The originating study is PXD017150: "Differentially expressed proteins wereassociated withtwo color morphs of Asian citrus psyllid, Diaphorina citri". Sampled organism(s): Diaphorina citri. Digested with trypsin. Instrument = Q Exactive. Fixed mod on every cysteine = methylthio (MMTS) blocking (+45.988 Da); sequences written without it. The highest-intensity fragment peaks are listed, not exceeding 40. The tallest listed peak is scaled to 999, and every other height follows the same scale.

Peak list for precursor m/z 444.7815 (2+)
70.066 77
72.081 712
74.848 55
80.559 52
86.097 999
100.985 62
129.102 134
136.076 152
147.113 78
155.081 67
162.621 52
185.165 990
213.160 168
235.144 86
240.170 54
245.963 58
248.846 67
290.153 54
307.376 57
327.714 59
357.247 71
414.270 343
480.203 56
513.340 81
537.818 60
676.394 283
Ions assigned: {"y1": 147.113, "y3": 357.247, "y4": 414.270, "y5": 513.340, "y6": 676.394, "b2": 213.160, "y1-H2O": 129.102, "a2": 185.165, "GP internal": 155.081, "Imm-P": 70.066, "Imm-V": 72.081, "Imm-L/I": 86.097, "Imm-Y": 136.076}
Suggested sequence: VIYVGPIK (high, 99%)
Modifications: none | Elemental formula: C44H73N9O10 | Calculated monoisotopic mass: 887.5480 Da | Cleavages seen: 5 of 7 | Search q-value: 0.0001 | Protein match: LOW QUALITY PROTEIN: apolipophorins-like (LOC103505251, A0A3Q0IJI9) | Location: 2989-2996 | Organism: Diaphorina citri | Precursor neutral mass: 887.548 Da | Residues the ladder does not order: V1-I2, P6-I7